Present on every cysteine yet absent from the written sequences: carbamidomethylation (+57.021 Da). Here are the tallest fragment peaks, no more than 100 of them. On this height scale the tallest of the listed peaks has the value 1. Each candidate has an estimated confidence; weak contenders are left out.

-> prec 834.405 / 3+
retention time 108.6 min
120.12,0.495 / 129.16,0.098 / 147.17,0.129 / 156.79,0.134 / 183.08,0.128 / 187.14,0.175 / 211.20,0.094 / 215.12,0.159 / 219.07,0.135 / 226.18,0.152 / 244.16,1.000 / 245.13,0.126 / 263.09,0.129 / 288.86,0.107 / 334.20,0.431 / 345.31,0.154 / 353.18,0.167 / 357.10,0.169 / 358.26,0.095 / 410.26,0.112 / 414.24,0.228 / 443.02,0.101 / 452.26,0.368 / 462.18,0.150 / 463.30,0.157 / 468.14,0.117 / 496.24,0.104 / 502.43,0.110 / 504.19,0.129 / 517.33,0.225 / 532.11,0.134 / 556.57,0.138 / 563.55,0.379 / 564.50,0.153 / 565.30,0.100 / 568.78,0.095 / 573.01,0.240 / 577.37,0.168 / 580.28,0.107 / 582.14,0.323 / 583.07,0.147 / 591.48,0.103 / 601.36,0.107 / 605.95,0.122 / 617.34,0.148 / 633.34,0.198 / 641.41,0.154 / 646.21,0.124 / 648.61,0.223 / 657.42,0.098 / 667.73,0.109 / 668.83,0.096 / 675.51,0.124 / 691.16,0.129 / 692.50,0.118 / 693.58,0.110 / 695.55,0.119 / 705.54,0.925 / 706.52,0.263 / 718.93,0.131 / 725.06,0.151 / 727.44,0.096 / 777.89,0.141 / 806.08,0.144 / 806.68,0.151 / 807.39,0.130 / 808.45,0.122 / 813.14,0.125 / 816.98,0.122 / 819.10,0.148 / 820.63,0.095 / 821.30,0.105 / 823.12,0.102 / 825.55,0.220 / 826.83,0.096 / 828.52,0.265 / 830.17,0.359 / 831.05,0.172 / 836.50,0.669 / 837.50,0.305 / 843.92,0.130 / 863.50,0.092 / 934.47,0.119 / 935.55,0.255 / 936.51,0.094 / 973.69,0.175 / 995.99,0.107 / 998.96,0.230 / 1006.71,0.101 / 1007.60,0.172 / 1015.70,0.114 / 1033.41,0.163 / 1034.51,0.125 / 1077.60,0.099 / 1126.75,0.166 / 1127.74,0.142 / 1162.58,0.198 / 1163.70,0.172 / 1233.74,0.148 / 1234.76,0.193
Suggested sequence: TLTGM[Oxidation]IADDVEAFDAVMGAYGLPK
Match confidence: confident, 99%
Mods: oxidation on M5; Molecular formula: C110H173N25O37S2; Calculated mass: 2500.1866 Da; Backbone bonds with an ion: 14 of 23; Observed mass: 2500.193 Da
Ions assigned: [(120.12, "imm F"), (129.16, "y_1-H2O"), (147.17, "y_1"), (215.12, "b_2"), (226.18, "y_2-H2O"), (244.16, "y_2"), (414.24, "y_4"), (577.37, "y_5"), (617.34, "b_12^2"), (633.34, "b_6"), (691.16, "b_13^2"), (705.54, "y_7"), (706.52, "y_7 13C"), (836.50, "y_8"), (837.50, "y_8 13C"), (934.47, "b_9"), (935.55, "y_9"), (936.51, "y_9 13C"), (1006.71, "y_10"), (1162.58, "b_11"), (1163.70, "b_11 13C")]

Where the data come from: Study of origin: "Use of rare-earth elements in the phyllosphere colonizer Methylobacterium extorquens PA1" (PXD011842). The biological source of the sample is Methylorubrum extorquens PA1. The sample: strain: PA1; material: bacterial cells. Proteins were subjected to digestion with trypsin. Acquired on Orbitrap Fusion with HCD. Fragment m/z values are accurate only to about 0.5.